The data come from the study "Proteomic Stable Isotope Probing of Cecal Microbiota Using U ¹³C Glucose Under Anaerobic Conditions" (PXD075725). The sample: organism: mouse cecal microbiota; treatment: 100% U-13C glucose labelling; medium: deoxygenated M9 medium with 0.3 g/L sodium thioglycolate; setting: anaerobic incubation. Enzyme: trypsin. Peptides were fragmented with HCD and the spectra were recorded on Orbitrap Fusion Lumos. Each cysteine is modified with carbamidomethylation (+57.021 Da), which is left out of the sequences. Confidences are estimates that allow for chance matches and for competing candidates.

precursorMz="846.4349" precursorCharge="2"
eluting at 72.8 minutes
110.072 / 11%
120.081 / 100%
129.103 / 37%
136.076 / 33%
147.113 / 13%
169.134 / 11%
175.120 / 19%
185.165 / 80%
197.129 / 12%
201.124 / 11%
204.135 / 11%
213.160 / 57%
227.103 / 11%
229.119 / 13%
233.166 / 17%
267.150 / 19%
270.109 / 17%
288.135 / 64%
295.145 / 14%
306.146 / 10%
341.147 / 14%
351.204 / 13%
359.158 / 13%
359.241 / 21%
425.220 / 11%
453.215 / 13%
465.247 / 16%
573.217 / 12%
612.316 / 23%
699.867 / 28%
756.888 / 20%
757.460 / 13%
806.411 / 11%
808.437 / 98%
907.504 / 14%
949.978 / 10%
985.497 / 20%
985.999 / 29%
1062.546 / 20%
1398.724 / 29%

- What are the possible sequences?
  IVLDDNDVPVFNFGK (prob. 99%)

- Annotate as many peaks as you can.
  - 120.081: imm F
- 129.103: y1-H2O+
- 147.113: y1+
- 169.134: internal VP-CO
- 185.165: a2+
- 197.129: internal VP
- 201.124: internal LD-CO
- 204.135: y2+
- 213.160: b2+
- 229.119: internal LD
- 351.204: y3+
- 465.247: y4+
- 612.316: y5+
- 808.437: y7+
- 907.504: y8+
- 1062.546: b10-H2O+
Probable co-eluting peptide: GTFFIADTAVNPDADKDALVDIAR (3+), giving y1+ 175.120, b3+ 306.146, y3+ 359.241, b4+ 453.215, y7+ 757.460, y13+ 1398.724